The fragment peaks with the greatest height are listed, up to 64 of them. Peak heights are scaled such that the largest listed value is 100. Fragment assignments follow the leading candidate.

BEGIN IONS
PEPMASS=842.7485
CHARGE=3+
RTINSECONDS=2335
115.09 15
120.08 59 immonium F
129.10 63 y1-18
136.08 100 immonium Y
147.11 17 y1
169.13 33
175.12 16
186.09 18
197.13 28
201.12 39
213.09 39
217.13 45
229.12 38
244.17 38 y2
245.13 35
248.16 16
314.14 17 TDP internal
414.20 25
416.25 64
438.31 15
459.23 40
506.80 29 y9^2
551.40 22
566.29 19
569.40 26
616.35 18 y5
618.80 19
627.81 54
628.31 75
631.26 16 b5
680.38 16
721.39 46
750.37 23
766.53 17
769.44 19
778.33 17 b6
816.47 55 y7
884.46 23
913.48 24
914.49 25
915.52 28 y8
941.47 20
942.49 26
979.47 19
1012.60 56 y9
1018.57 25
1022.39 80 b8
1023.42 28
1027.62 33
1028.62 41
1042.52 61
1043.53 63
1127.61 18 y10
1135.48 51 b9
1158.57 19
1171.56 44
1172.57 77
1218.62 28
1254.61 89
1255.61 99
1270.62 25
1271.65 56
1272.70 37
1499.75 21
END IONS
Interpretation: KDEEEFEDIYTDPVSLMQLPK, fairly high
Formula: C112H172N24O40S; Precursor error: +14.0 ppm; Share of listed intensity explained: 28%; Backbone bonds with an ion: 11 of 20; From protein: Glutamate decarboxylase (DEACI_2571, A0A8S0X5T0); Protein positions: 10-30; Species: Acididesulfobacillus acetoxydans; Observed mass: 2525.224 Da
Likely also present: DLGQVEEAYLEVYR (2+, m/z 842.41): 175.12 = y1 | 229.12 = b2 | 414.20 = b4 | 566.29 = y4 | 913.48 = y7 | 1042.52 = y8 | 1171.56 = y9

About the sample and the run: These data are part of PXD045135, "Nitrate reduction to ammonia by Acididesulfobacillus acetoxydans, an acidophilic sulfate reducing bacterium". Sample origin: Acididesulfobacillus acetoxydans. Sample conditions: strain: DSM 29876; material: cells; medium: anoxic basal medium with glycerol and yeast extract; time: mid-exponential phase; treatment: nitrate as electron acceptor (20 mM nitrate). The peptides result from digestion with trypsin. Acquisition details: instrument Orbitrap Exploris 480, fragmentation HCD.